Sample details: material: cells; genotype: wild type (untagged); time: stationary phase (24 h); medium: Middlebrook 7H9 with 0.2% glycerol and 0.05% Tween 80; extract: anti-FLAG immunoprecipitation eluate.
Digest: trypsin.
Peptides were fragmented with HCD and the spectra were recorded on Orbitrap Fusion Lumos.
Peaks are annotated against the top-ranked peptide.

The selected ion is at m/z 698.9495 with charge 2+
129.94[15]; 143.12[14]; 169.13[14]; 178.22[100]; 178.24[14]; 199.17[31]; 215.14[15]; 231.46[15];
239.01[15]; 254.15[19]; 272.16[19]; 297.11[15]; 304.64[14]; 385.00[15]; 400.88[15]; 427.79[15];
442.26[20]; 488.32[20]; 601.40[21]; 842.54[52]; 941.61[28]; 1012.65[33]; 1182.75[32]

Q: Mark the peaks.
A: 842.54 = y7, 1012.65 = y9, 1182.75 = y11, 941.61 = y8, 601.40 = y5, 488.32 = y4, 272.16 = b3, 254.15 = b3-H2O, 215.14 = b2

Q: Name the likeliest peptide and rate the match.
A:
#1 LTGLAVQLLTLVR - very high, 99%

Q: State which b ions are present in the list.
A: b2 and b3.